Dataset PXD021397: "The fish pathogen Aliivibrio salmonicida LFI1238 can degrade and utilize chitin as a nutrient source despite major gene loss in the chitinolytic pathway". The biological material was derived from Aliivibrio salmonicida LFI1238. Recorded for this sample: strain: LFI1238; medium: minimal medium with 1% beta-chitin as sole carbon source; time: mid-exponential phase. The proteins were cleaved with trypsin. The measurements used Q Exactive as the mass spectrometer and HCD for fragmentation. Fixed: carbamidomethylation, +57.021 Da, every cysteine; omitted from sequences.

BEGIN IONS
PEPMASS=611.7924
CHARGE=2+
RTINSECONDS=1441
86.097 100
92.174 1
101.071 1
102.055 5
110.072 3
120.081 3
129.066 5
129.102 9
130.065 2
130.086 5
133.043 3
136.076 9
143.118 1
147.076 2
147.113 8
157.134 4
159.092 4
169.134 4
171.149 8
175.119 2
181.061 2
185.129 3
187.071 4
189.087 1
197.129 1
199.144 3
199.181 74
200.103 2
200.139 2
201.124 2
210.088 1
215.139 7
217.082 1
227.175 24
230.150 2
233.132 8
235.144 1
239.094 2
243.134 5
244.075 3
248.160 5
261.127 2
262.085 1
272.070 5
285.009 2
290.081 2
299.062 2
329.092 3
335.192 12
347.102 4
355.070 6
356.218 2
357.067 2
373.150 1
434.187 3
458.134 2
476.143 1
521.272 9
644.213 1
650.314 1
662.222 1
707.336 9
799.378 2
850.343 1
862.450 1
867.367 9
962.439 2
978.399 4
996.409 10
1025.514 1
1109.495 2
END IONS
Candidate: LLECGEWSTK [secure, 99%]
PTMs: only the fixed ones; Chemical formula: C53H83N13O18S; Calculated mass: 1221.5700 Da; Precursor error: +0.2 ppm; Explained intensity: 77%; Backbone bonds with an ion: 9 of 9; Taxon: Aliivibrio salmonicida; Order not fixed by the main ion series: none
Matched peaks: 86.097 imm. L/I; 199.181 a2; 227.175 b2; 335.192 y3; 996.409 y8; 129.102 y1-H2O; 521.272 y4; 867.367 y7; 707.336 y6; 147.113 y1; 215.139 internal LE-CO; 248.160 y2; 102.055 imm. E; 243.134 internal LE; 272.070 internal EC-H2O; 130.086 y1-NH3; 187.071 internal GE; 347.102 internal ECG; 159.092 imm. W; 978.399 y8-H2O; 329.092 internal ECG-H2O; 434.187 y7 2+; 133.043 imm. C(cam); 290.081 internal EC; 356.218 b3; 230.150 y2-H2O; 1109.495 y9; 262.085 internal EC-CO; 650.314 y5; 189.087 internal ST; 476.143 internal ECGE; 850.343 y7-NH3; 373.150 internal GEW